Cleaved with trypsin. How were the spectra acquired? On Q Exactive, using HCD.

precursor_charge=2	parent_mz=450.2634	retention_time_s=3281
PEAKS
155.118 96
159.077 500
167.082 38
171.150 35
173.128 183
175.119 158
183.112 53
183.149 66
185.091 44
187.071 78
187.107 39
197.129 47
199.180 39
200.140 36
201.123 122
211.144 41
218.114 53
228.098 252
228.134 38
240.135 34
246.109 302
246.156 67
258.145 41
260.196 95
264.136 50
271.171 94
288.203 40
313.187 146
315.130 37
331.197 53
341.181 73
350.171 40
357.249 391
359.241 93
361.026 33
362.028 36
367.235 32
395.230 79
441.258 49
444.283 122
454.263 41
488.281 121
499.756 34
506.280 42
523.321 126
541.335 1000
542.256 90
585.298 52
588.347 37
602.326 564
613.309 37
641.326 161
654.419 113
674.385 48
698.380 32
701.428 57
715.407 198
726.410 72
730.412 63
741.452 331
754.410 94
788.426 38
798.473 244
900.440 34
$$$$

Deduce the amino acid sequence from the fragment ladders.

For precursor m/z 450.2634 and charge 2+: neutral mass 898.512 Da.

y series, C-terminal end first, starting from the mass of water plus a proton (19.018):
y2 260.196: +241.178 = a mass that would fit K + L/I
y3 357.249: +97.053 = P
y4 444.283: +87.034 = S
y5 541.335: +97.052 = P
y6 654.419: +113.084 = L/I
y7 741.452: +87.033 = S
y8 798.473: +57.021 = G
MH+ exceeds the last y ion by 101.05, corresponding to T

For the b series, read from the N-terminus and start from a proton (1.007):
b2 159.077: +158.070 = a mass that would fit A + S, or G + T
b3 246.109: +87.032 = S

Result: TGSLPSP(241.178 Da), incomplete where a mass is shown. Mass does not tell L from I, so L stands for either.

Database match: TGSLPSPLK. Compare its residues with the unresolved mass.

- LK: calculated 241.179, observed 241.178
Its calculated mass is 898.512 Da, and the precursor gives 898.512.

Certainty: 0.99
Fragment annotation: 159.077: b2; 167.082: internal PS-H2O; 173.128: internal SL-CO; 183.112: internal SL-H2O; 183.149: internal LP-CO; 185.091: internal PS; 201.123: internal SL; 211.144: internal LP; 218.114: a3; 228.098: b3-H2O; 240.135: internal GSL-H2O; 246.109: b3; 258.145: internal GSL; 260.196: y2; 271.171: y5 2+; 341.181: b4-H2O; 357.249: y3; 395.230: internal LPSP; 441.258: parent-H2O 2+; 444.283: y4; 523.321: y5-H2O; 541.335: y5; 654.419: y6; 741.452: y7; 798.473: y8
Probable co-eluting peptide: DAINEALR, charge 2, m/z 451.24; its peaks: 175.119: y1; 187.071: b2; 288.203: y2; 359.241: y3; 488.281: y4; 602.326: y5; 715.407: y6